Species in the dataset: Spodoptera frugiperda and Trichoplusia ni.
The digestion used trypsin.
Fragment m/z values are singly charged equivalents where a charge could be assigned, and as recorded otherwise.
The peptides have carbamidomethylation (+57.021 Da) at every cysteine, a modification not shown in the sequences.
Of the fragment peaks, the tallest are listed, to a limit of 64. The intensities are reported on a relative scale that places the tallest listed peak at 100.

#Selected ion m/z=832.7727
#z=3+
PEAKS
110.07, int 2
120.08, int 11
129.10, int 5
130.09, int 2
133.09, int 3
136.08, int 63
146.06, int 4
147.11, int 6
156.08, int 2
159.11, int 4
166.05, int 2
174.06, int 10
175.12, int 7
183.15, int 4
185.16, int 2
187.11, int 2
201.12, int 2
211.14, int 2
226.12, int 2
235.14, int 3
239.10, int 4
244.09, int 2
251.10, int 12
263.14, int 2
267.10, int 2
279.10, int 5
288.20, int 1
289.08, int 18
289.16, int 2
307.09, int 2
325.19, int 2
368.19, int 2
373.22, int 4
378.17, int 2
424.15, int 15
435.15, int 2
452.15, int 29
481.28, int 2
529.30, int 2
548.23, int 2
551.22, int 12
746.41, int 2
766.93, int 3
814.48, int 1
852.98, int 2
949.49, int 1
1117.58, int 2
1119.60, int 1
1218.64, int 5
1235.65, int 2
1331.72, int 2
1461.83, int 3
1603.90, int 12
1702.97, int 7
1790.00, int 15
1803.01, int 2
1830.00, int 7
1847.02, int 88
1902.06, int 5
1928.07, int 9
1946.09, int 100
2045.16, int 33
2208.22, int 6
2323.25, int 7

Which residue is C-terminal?
Arginine, R.

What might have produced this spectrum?
#1 [Acetyl]-MDYVVGSVAALITGNVTPHRPTR | 99%

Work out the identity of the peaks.
immonium H: 110.07
immonium Y: 136.08
a1+: 146.06
internal SV-CO: 159.11
b1+: 174.06
y1+: 175.12
internal SV: 187.11
internal VT: 201.12
internal YV-CO: 235.14
internal DY-CO: 251.10
internal YV: 263.14
internal DY: 279.10
b2+: 289.08
y3+: 373.22
internal DYV: 378.17
a3+: 424.15
b3+: 452.15
b4+: 551.22
y6-NH3+: 746.41
y14++: 766.93
y10-NH3+: 1117.58
y11-NH3+: 1218.64
y11+: 1235.65
y12-NH3+: 1331.72
y13+: 1461.83
y15+: 1603.90
y16+: 1702.97
y17+: 1790.00
y18-NH3+: 1830.00
y18+: 1847.02
y19-H2O+: 1928.07
y19+: 1946.09
y20+: 2045.16
y21+: 2208.22
y22+: 2323.25

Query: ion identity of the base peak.
The peak at m/z 1946.09 belongs to y19+, i.e. the last 19 residues (VGSVAALITGNVTPHRPTR), charge 1+.

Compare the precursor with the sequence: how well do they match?
The calculated value is m/z 832.7724, and the resulting error is +0.3 ppm.

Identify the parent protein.
Uncharacterized protein LOC118270583 (LOC118270583, A0A9R0ELD6, Spodoptera frugiperda), residues 1 to 23 (not unique: other genes encoding it, 1).

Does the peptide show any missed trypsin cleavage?
Missed sites: 0.